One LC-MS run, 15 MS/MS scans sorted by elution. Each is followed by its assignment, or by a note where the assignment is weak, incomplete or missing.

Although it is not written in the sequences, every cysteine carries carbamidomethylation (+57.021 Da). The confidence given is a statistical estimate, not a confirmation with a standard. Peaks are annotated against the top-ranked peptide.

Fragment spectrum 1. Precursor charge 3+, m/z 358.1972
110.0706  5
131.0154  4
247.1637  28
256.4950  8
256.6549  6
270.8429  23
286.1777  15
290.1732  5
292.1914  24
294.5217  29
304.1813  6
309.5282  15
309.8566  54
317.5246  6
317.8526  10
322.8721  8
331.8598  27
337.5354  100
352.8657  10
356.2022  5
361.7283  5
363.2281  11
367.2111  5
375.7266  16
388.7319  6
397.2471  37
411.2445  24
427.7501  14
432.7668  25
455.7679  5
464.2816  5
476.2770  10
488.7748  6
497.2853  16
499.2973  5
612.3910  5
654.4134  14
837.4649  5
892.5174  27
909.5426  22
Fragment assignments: nothing assigned
Shortlist: none found

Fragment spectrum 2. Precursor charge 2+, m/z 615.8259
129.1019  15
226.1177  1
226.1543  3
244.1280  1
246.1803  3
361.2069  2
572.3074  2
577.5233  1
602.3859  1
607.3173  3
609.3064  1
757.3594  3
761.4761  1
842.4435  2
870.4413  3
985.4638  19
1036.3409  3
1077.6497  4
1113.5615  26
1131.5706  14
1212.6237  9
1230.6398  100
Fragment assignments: nothing assigned
Shortlist: no confident match

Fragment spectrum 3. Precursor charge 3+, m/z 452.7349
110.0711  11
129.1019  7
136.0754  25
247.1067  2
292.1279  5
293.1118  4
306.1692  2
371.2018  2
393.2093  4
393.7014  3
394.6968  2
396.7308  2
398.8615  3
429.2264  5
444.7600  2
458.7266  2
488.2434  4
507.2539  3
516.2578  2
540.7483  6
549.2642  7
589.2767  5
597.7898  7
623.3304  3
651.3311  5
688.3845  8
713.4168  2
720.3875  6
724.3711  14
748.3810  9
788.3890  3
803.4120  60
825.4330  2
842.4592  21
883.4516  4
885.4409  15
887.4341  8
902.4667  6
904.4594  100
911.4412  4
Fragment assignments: nothing assigned
Shortlist: not identified

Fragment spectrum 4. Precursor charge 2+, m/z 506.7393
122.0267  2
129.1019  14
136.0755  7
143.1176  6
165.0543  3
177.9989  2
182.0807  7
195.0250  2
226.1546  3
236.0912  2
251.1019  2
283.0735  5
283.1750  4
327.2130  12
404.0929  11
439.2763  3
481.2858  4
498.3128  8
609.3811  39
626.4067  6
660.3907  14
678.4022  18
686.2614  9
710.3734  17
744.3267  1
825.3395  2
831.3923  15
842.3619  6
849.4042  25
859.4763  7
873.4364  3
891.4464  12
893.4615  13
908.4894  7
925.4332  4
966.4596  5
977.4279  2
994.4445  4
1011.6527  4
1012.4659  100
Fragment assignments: nothing assigned
Shortlist: none found

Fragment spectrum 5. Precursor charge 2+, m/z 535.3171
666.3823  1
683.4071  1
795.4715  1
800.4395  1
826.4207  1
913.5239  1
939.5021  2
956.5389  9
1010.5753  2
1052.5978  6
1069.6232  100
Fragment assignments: nothing assigned
Shortlist: no confident match

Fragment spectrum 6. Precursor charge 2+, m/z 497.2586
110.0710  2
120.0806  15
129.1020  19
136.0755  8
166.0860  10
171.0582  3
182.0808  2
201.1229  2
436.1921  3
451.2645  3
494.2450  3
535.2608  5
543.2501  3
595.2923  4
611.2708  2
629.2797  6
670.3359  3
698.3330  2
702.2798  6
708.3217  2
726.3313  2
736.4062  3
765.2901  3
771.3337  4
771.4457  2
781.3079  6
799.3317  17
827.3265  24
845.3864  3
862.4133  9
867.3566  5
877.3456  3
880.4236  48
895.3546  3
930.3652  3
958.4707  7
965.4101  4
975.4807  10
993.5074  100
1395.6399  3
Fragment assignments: nothing assigned
Shortlist: not identified

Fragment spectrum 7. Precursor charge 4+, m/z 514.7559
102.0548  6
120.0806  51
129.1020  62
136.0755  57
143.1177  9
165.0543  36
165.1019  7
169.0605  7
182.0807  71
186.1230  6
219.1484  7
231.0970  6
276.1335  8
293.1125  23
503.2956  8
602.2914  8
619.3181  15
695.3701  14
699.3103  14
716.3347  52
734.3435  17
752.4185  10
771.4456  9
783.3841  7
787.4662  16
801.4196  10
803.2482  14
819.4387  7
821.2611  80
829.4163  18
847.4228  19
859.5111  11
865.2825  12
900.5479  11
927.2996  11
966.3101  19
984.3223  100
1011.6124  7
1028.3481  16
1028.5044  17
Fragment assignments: nothing assigned
Shortlist: no reliable match

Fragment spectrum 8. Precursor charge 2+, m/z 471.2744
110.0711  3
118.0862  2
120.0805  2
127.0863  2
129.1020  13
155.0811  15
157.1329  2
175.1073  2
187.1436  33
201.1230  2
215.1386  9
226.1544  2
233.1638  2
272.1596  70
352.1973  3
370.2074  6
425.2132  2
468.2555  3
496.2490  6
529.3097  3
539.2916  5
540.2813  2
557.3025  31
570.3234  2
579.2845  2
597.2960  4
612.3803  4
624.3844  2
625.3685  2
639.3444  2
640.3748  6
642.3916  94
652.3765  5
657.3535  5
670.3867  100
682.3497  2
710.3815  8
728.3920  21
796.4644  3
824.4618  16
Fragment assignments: nothing assigned
Shortlist: no confident match
Seems to contain ions of: TLASSLHTL (2+, m/z 471.77): 215.1386 -> b2; 370.2074 -> y3; 570.3234 -> y5; 657.3535 -> y6; 710.3815 -> b7; 728.3920 -> y7

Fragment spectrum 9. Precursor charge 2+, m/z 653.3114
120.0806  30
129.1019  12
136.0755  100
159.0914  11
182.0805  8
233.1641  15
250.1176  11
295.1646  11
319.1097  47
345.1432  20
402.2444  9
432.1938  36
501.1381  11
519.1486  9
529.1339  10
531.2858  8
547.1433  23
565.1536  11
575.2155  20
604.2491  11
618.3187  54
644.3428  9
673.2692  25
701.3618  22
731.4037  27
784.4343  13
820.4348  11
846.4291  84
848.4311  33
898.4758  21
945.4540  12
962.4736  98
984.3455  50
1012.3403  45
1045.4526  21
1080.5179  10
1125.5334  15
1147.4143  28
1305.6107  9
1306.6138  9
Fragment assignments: nothing assigned
Shortlist: unassigned

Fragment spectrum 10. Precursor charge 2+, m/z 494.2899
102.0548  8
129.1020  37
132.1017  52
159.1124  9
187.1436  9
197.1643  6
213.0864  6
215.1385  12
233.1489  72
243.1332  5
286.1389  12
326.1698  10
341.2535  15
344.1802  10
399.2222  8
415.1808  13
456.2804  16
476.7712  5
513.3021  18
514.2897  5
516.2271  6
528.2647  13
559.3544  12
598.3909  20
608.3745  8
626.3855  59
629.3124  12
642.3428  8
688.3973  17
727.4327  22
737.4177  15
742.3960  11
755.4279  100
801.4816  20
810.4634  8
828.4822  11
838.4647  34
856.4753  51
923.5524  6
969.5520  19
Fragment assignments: 132.1017 -> y1 +L; 233.1489 -> y2 +T; 341.2535 -> b3 +KVI; 456.2804 -> b4 +D; 513.3021 -> b5 +G; 626.3855 -> b6 +L; 755.4279 -> b7 +E; 856.4753 -> b8 +T; 215.1385 -> y2-H2O; 344.1802 -> y3-H2O; 514.2897 -> y5-H2O; 629.3124 -> y6-H2O; 742.3960 -> y7-H2O; 608.3745 -> b6-H2O; 737.4177 -> b7-H2O; 838.4647 -> b8-H2O; 598.3909 -> a6; 727.4327 -> a7; 828.4822 -> a8; 243.1332 -> internal LE; 286.1389 -> internal IDG; 399.2222 -> internal IDGL; 415.1808 -> internal DGLE; 102.0548 -> immonium E
Shortlist: {"KVIDGLETL": "98%"}

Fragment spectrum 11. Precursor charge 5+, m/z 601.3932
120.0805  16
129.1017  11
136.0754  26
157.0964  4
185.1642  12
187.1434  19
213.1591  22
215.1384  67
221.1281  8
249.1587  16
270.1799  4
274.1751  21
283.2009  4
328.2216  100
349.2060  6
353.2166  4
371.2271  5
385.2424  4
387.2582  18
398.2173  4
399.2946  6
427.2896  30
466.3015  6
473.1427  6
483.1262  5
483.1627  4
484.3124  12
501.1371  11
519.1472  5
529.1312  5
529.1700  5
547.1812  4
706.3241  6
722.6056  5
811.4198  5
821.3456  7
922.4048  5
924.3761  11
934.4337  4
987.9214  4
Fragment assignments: nothing assigned
Shortlist: no confident match

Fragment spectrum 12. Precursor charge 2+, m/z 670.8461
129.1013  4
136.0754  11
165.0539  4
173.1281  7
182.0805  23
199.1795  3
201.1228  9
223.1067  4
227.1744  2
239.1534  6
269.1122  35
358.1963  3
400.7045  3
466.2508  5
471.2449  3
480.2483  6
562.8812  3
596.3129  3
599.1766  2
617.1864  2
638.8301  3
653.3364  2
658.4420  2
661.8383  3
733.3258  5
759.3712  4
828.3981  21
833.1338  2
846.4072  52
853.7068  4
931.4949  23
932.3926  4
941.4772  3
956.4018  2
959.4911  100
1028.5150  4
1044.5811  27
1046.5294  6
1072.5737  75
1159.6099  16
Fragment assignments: 182.0805 -> y1 +Y; 269.1122 -> y2 +S; 596.3129 -> b5; 759.3712 -> b6 +Y; 846.4072 -> b7 +S; 959.4911 -> b8 +L; 480.2483 -> b8++; 1072.5737 -> b9 +L; 1159.6099 -> b10 +S; 828.3981 -> b7-H2O; 941.4772 -> b8-H2O; 471.2449 -> b8-H2O++; 931.4949 -> a8; 1044.5811 -> a9; 661.8383 -> prec-H2O++; 173.1281 -> internal SL-CO; 199.1795 -> internal LL-CO; 201.1228 -> internal SL; 227.1744 -> internal LL; 733.3258 -> internal PRDNYS; 136.0754 -> immonium Y
Shortlist: {"LPRDNYSLLSY": "98%"}

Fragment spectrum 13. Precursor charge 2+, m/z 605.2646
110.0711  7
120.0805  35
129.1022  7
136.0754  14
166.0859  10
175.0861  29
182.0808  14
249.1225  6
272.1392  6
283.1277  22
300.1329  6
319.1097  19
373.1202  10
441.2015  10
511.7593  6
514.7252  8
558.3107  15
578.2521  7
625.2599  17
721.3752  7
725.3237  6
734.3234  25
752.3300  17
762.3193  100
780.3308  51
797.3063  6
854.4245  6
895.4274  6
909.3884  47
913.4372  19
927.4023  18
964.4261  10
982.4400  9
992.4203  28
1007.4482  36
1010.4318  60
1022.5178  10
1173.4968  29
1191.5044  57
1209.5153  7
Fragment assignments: nothing assigned
Shortlist: unassigned

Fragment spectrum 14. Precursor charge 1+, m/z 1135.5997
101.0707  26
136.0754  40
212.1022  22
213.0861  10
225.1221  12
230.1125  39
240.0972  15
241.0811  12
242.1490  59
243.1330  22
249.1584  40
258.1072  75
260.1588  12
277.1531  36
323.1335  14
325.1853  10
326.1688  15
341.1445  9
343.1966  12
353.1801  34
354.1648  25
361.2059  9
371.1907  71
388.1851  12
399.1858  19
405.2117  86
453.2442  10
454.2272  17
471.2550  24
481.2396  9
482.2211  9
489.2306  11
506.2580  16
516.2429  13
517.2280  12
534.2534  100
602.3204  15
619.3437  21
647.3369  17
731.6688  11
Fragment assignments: 260.1588 -> y2 +QL; 361.2059 -> y3 +T; 277.1531 -> b2 +YL; 405.2117 -> b3 +Q; 534.2534 -> b4 +E; 647.3369 -> b5 +I; 242.1490 -> y2-H2O; 343.1966 -> y3-H2O; 471.2550 -> y4-H2O; 516.2429 -> b4-H2O; 517.2280 -> b4-NH3; 249.1584 -> a2; 506.2580 -> a4; 619.3437 -> a5; 353.1801 -> internal LQE-H2O; 371.1907 -> internal LQE; 101.0707 -> immonium Q; 136.0754 -> immonium Y
Shortlist: {"YLQEIQTQL": "98%"}

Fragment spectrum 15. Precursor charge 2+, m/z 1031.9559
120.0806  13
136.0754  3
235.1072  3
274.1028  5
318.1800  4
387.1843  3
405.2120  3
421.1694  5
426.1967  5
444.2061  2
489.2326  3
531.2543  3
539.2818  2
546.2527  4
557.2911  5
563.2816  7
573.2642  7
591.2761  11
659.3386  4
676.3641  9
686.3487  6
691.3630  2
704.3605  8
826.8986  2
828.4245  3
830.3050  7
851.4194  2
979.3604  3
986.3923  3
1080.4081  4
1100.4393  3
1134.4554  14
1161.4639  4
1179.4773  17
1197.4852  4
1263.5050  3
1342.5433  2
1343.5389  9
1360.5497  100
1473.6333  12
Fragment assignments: nothing assigned
Shortlist: unidentified

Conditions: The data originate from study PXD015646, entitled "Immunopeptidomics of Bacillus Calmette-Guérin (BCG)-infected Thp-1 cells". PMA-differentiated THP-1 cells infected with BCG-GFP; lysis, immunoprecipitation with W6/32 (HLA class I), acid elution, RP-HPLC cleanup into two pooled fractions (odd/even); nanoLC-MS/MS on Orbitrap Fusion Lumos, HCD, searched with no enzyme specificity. The sample: organism: Homo sapiens infected with Mycobacterium bovis BCG; strain: THP-1; material: macrophage-like cells (PMA-differentiated); treatment: infection with BCG-GFP; extract: HLA class I-bound peptides (W6/32 immunoprecipitation); fraction: pooled odd HPLC fractions. Peptides analyzed as is, no protease digest. Spectra from Orbitrap Fusion Lumos.